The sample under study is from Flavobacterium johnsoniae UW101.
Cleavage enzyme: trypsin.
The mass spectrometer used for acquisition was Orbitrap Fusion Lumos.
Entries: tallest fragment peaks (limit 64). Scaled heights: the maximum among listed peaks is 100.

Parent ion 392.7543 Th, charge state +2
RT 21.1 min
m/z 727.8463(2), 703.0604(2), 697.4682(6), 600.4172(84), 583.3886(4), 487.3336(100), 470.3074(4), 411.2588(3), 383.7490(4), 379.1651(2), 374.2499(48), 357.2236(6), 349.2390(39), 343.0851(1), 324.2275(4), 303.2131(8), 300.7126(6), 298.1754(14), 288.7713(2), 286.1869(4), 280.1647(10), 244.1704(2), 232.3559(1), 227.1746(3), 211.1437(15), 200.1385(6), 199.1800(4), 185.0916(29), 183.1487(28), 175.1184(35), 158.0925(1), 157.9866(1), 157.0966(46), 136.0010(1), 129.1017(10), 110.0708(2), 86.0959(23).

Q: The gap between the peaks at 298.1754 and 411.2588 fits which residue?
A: The spacing of 113.0834 matches leucine or isoleucine (L/I), whose residue mass is 113.0841.

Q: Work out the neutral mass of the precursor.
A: 783.494 Da, which is the difference m/z − 1.00728 multiplied by 2.

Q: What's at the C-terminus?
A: Arginine, R.

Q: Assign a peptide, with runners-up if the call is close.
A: SPLLAKR
ID confidence: 99%

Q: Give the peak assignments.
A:
86.0959,imm L/I
157.0966,a2+
158.0925,y1-NH3+
175.1184,y1+
183.1487,int PL-CO
185.0916,b2+
199.1800,int LL-CO
200.1385,int AK
211.1437,int PL
227.1746,int LL
244.1704,y4++
280.1647,b3-H2O+
286.1869,y2-NH3+
298.1754,b3+
300.7126,y5++
303.2131,y2+
324.2275,int PLL
349.2390,y6++
357.2236,y3-NH3+
374.2499,y3+
383.7490,precursor-H2O++
411.2588,b4+
470.3074,y4-NH3+
487.3336,y4+
583.3886,y5-NH3+
600.4172,y5+
697.4682,y6+

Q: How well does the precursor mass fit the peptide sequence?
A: The error is -3.3 ppm, given a calculated m/z of 392.7556.